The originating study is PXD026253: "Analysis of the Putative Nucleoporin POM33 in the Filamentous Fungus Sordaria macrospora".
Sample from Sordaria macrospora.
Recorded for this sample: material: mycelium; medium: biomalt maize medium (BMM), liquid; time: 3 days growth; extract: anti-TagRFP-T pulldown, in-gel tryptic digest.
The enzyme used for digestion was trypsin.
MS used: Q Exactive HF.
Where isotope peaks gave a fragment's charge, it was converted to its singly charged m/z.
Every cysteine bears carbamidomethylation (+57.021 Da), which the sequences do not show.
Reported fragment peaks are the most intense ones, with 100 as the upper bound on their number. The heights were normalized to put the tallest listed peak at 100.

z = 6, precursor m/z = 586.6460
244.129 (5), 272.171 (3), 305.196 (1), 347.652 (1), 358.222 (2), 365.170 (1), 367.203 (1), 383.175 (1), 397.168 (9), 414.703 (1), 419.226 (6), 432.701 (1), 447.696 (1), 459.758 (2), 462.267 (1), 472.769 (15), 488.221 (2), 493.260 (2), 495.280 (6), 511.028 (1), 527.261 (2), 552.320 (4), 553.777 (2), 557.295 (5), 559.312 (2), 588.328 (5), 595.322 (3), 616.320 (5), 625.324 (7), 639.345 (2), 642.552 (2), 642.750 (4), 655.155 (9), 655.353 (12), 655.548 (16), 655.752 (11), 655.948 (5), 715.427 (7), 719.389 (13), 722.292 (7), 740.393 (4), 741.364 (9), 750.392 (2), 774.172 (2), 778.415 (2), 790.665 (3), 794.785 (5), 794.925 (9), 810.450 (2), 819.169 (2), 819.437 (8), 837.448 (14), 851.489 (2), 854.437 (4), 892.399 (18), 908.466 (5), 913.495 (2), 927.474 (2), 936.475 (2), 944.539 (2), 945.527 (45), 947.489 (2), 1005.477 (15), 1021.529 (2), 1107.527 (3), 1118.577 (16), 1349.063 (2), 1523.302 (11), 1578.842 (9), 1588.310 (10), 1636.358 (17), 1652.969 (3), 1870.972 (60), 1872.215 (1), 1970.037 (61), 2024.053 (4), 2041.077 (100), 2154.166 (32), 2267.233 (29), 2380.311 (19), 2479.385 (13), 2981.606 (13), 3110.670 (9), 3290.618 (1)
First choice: AATPEGM[+15.9949]GPHAVILLAVSERPFHQAVEYVRPR, 90%
Formula: C157H248N46O44S
Monoisotopic mass: 3513.8303 Da
Mass error: +0.6 ppm
Bond coverage: 15 of 31
Protein match: alcohol dehydrogenase (SMACR_02442, A0A8S8ZTK0)
Location: 237-268
Organism: Sordaria macrospora
Precursor neutral mass: 3513.832 Da
Order taken from the database: A1-T3, P4-E5, G6-A11, E19-H23, E27-R30, P31-R32
Marked peaks:
244.13 → b3
272.17 → y2
459.76 → y7++
495.28 → y8++
559.31 → y9++
595.32 → y14+++
819.44 → y6
927.47 → y15-NH3++
1523.30 → y27++
1578.84 → y28-H2O++
1636.36 → y29++
1870.97 → y15
1970.04 → y16
2024.05 → y17-NH3
2041.08 → y17
2154.17 → y18
2267.23 → y19
2380.31 → y20
2479.39 → y21
2981.61 → y27-CH4SO
3110.67 → y28-CH4SO